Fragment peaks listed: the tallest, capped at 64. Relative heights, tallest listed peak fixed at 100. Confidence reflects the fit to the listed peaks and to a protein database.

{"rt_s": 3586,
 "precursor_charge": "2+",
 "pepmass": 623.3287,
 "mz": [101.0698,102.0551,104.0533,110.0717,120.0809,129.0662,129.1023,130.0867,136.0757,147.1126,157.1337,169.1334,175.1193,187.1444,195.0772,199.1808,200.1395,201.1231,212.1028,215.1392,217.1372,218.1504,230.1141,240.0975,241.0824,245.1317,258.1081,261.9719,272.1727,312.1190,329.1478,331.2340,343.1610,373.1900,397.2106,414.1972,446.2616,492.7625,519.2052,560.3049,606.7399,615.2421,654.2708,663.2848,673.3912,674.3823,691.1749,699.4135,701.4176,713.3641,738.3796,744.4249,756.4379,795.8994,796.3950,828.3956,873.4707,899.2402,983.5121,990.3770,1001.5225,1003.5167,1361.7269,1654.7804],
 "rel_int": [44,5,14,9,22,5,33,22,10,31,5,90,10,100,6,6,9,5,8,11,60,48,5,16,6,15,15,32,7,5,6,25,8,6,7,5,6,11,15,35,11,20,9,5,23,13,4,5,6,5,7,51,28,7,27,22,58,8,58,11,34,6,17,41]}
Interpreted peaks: 147.1126 y1, 218.1504 y2, 331.2340 y3, 446.2616 y4, 560.3049 y5, 673.3912 y6, 744.4249 y7, 873.4707 y8, 1001.5225 y9, 245.1317 b2, 373.1900 b3, 129.1023 y1-H2O, 130.0867 y1-NH3, 200.1395 y2-H2O, 201.1231 y2-NH3, 983.5121 y9-H2O, 217.1372 a2, 230.1141 internal QE-CO, 240.0975 internal QE-H2O, 258.1081 internal QE, 329.1478 internal QEA, 343.1610 internal IND, 414.1972 internal AIND, 101.0698 immonium Q, 102.0551 immonium E, 104.0533 immonium M
Call: LMQEAINDLAK
Reliability: 99%
Chemical formula: C53H92N14O18S
Monoisotopic mass: 1244.6435 Da
Precursor mass error: -0.5 ppm
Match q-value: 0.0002
Residues whose order the peaks leave open: L1-M2

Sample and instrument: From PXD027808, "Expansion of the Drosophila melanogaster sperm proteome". Sampled organism(s): Drosophila melanogaster. The sample: strain: w1118; material: sperm from seminal vesicles; time: 7 days old; medium: cornmeal medium. Protein digestion was performed with trypsin. Tandem mass spectra were obtained on Q Exactive.